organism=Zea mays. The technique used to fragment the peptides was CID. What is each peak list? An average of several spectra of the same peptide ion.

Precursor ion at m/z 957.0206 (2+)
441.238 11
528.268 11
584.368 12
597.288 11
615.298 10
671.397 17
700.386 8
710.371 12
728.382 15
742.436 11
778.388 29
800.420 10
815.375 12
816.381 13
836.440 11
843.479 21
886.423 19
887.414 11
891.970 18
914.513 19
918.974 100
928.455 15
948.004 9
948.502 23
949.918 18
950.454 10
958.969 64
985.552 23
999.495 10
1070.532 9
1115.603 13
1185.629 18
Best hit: LQAQSSLAEAATASGVALPK
How sure: high, 99%
Next best: none
Modifications: none | Chemical formula: C82H141N23O29
Fragment matches:
584.368	y6
671.397	y7
742.436	y8
843.479	y9
914.513	y10
985.552	y11
1185.629	y13
836.440	y18²⁺
441.238	b4
528.268	b5
615.298	b6
728.382	b7
928.455	b9
999.495	b10
1070.532	b11
597.288	b6-H2O
710.371	b7-H2O
700.386	a7
948.004	prec-H2O²⁺
948.502	prec-NH3²⁺